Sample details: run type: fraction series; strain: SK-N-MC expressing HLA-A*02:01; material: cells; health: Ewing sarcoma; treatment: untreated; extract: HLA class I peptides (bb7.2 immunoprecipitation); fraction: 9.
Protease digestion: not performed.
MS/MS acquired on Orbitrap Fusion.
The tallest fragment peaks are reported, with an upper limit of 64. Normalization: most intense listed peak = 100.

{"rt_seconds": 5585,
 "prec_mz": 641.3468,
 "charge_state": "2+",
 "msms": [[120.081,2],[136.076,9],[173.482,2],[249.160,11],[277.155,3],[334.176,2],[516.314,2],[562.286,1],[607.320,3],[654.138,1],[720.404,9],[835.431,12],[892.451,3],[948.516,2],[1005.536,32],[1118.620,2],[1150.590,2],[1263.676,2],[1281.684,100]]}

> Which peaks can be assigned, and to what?
y4 = 516.31; y6 = 720.40; y7 = 835.43; y8 = 948.52; y9 = 1005.54; y10 = 1118.62; b2 = 277.16; b3 = 334.18; b5 = 562.29; b10 = 1150.59; a2 = 249.16; parent = 1281.68; immonium F = 120.08; immonium Y = 136.08

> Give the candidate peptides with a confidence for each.
YLGLDGFVERI, 99%

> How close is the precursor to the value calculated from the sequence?
Computed m/z 641.3455, giving +2.0 ppm error.

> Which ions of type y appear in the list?
y4, y6, y7, y8, y9 and y10.

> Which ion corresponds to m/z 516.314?
m/z 516.314 is due to y4, that is, the last 4 residues (VERI), charge 1+.